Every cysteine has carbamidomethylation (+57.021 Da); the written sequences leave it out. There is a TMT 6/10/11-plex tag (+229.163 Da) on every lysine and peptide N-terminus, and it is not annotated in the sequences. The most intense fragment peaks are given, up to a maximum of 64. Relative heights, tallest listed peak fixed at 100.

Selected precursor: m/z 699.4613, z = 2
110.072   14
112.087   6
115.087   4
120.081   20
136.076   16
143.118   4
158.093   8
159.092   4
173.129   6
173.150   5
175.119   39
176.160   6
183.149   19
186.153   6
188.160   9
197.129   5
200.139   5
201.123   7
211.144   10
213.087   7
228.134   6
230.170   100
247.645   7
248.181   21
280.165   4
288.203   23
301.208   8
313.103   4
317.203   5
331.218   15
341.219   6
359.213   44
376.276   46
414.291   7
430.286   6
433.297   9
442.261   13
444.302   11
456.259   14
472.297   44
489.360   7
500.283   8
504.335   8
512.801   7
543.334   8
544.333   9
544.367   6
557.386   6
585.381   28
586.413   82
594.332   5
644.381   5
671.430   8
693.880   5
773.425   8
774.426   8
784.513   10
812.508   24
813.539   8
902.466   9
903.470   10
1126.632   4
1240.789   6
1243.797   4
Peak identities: 376.276 = y1, 489.360 = y2, 586.413 = y3, 813.539 = y5, 359.213 = b1, 472.297 = b2, 585.381 = b3, 812.508 = b5, 331.218 = a1, 444.302 = a2, 557.386 = a3, 784.513 = a5, 341.219 = LIN internal, 230.170 = whole tag
Putative peptide: ELINIPIK 99%
Modified residues: only the fixed ones; Molecular formula: C60[13C]8H118N12[15N]2O16; Calculated monoisotopic mass: 1396.9059 Da; Precursor mass error: +1.5 ppm; Share of listed intensity explained: 49%; Bond coverage: 6 of 7; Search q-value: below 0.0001; Precursor neutral mass: 1396.908 Da; Residues whose order the peaks leave open: N4-I5
Probably co-isolated: ALETEEIAGIVEDYRR/3 at m/z 698.38, with 175.119 = y1, 414.291 = b2, 543.334 = b3, 644.381 = b4, 773.425 = b5, 902.466 = b6

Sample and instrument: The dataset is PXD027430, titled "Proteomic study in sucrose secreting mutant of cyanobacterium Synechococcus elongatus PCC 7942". The biological source of the sample is Synechococcus elongatus PCC 7942 = FACHB-805. Recorded for this sample: strain: PCC 7942. The digest was prepared with trypsin. Mass spectrometer: Q Exactive HF.